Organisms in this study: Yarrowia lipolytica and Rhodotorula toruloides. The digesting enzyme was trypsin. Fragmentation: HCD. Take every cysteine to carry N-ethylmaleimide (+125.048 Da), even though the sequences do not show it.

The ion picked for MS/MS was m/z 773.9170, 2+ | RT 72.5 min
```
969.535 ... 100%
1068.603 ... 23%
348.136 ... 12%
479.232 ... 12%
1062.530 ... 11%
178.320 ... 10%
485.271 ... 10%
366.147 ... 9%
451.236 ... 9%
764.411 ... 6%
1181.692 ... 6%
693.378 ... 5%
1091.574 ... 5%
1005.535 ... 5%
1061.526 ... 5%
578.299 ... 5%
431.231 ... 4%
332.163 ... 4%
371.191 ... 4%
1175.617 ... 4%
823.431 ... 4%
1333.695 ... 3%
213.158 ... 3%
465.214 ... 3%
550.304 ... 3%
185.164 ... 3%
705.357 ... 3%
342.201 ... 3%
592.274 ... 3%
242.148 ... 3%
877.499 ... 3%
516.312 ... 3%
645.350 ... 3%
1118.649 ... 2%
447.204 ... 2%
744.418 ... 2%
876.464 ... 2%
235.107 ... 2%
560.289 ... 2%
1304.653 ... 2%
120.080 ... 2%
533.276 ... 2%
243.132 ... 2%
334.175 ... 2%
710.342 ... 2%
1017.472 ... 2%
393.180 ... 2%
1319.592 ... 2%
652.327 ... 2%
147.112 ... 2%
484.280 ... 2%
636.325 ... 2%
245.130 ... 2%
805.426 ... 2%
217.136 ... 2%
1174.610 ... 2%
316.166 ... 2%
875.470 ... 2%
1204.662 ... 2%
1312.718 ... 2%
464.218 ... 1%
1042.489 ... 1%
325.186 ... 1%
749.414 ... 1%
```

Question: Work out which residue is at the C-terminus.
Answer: Residue: lysine (K).

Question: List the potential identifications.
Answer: FSMIVPQVEQQLK, probability 99%

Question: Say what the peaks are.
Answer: 120.080: immonium F; 147.112: y1; 185.164: int. IV-CO; 213.158: int. IV; 217.136: int. MI-CO; 235.107: b2; 242.148: int. QL; 245.130: int. MI; 325.186: int. VPQ; 332.163: int. SMI; 348.136: b3-H2O; 366.147: b3; 431.231: int. SMIV; 451.236: a4; 479.232: b4; 485.271: y8++; 516.312: y4; 550.304: a5; 560.289: b5-H2O; 578.299: b5; 645.350: y5; 710.342: int. PQVEQQ; 744.418: y6; 969.535: y8; 1068.603: y9; 1181.692: y10; 1312.718: y11